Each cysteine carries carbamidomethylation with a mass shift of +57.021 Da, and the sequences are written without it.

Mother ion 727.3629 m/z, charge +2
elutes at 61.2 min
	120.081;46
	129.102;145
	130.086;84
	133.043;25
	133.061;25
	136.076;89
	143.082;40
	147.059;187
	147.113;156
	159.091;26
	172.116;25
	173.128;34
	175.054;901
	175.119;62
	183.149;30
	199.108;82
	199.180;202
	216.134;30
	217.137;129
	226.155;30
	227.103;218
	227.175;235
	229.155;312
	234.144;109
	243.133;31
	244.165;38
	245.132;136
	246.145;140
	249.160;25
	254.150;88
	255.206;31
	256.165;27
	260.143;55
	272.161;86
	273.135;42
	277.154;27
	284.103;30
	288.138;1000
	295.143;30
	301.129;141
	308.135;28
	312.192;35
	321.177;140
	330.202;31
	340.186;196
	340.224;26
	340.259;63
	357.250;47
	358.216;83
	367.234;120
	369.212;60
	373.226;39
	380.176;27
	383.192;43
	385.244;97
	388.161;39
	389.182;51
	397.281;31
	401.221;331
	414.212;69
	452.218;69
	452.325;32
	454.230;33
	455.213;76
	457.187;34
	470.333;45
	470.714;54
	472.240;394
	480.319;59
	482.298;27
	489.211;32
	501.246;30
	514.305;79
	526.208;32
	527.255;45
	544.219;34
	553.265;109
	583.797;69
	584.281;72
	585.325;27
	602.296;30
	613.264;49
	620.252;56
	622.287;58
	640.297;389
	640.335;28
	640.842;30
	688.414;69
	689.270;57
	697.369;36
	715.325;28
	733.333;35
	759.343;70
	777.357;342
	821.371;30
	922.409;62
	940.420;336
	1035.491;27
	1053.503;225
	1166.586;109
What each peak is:
| m/z | ion |
|---|---|
| 147.113 | y1 |
| 234.144 | y2 |
| 321.177 | y3 |
| 452.218 | y4 |
| 553.265 | y5 |
| 640.297 | y6 |
| 777.357 | y7 |
| 389.182 | y7++ |
| 940.420 | y8 |
| 470.714 | y8++ |
| 1053.503 | y9 |
| 527.255 | y9++ |
| 1166.586 | y10 |
| 583.797 | y10++ |
| 640.335 | y11++ |
| 175.054 | b1 |
| 288.138 | b2 |
| 401.221 | b3 |
| 514.305 | b4 |
| 129.102 | y1-H2O |
| 130.086 | y1-NH3 |
| 216.134 | y2-H2O |
| 622.287 | y6-H2O |
| 759.343 | y7-H2O |
| 380.176 | y7-H2O++ |
| 922.409 | y8-H2O |
| 1035.491 | y9-H2O |
| 147.059 | a1 |
| 260.143 | a2 |
| 373.226 | a3 |
| 199.180 | int(LL-CO) |
| 227.175 | int(LL) |
| 249.160 | int(LY-CO) |
| 273.135 | int(YH-CO) |
| 277.154 | int(LY) |
| 301.129 | int(YH) |
| 340.259 | int(LLL) |
| 388.161 | int(YHS) |
| 414.212 | int(LYH) |
| 457.187 | int(HSTM) |
| 489.211 | int(YHST) |
| 501.246 | int(LYHS) |
| 136.076 | imm. Y |
| 640.842 | y11++ isotope |
Matches: {"[+43.0058]-MLLLYHSTMSSK": "99%"}
Modified residues: carbamylation on the N-terminus
Molecular formula: C63H104N16O19S2
Calculated mass: 1452.7105 Da
Error: +0.5 ppm
Intensity explained: 63%
Cleavages seen: 11 of 11
Species: Homo sapiens
Residues whose order the peaks leave open: none

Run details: The material is from Homo sapiens. Experimental condition: clinical group: histologically normal; time: adult; material: monocytes; extract: basic reversed-phase peptide fractionation; method: basic reversed-phase fractionation, LTQ Orbitrap Elite; fraction: 06. Method used for fragmentation: HCD.